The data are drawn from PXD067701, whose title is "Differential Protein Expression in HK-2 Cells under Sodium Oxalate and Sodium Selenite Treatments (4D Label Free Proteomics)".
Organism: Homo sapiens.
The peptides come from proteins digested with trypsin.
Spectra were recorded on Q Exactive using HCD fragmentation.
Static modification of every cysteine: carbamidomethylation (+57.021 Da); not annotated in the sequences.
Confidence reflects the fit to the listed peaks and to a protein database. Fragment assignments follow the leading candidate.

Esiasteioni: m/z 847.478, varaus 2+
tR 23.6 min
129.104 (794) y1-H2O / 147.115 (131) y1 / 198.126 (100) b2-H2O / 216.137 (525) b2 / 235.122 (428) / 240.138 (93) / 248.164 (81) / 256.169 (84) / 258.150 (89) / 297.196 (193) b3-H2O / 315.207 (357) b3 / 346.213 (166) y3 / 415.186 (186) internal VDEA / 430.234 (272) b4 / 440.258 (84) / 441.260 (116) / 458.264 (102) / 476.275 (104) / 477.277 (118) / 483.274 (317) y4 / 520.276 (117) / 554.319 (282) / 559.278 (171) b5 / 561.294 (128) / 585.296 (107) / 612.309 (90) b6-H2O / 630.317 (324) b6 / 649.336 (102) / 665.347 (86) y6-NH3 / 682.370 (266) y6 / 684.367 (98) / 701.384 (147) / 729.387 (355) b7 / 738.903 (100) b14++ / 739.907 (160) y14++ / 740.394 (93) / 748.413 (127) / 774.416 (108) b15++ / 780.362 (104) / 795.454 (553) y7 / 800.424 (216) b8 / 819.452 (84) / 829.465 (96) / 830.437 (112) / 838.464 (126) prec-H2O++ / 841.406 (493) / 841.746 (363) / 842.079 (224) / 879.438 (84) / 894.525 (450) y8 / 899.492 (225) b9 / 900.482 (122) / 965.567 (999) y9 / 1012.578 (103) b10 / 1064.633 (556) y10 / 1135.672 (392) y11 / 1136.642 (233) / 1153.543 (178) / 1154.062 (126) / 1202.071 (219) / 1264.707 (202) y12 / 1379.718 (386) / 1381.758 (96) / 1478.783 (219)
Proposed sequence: SKVDEAVAVLQAHQAK
Confidence: 99%
Formula: C73H124N22O24; Calculated mass: 1692.9159 Da; Measured neutral mass: 1692.941 Da